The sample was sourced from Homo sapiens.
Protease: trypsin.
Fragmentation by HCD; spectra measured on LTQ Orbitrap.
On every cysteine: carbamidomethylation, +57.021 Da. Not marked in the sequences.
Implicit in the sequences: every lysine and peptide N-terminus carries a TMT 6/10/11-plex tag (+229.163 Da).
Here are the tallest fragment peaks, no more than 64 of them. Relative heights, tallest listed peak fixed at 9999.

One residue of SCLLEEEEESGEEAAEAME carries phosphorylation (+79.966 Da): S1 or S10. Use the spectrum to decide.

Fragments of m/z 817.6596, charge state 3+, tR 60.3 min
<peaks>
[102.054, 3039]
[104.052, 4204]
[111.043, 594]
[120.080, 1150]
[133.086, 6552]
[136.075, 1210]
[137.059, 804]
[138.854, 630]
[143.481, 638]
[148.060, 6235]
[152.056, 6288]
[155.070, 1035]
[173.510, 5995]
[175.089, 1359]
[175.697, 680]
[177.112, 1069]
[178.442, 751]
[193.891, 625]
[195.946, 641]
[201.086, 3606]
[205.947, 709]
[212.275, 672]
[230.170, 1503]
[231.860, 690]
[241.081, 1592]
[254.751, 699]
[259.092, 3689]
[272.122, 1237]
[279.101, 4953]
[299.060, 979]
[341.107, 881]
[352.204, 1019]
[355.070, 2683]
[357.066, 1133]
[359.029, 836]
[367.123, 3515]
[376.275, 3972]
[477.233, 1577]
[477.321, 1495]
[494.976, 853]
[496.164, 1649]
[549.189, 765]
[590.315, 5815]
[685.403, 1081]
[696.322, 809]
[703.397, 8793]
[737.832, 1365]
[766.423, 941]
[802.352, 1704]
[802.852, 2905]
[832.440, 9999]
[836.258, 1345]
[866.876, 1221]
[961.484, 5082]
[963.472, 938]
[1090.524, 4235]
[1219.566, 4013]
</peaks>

Modified at S10: SCLLEEEEES[+79.9663]GEEAAEAME. What is seen for b3 at 590.315, b4 at 703.397 and b5 at 832.440 fits S10 and does not fit S1.

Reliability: 99%
Ion assignments:
b5: 832.440
b4: 703.397
y1: 148.060
b3: 590.315
b6: 961.484
y2: 279.101
b7: 1090.524
imm M: 104.052
b8: 1219.566
int EE: 259.092
int EA: 201.086
imm E: 102.054
int EE-H2O: 241.081
b2: 477.233
whole tag: 230.170
int EAA: 272.122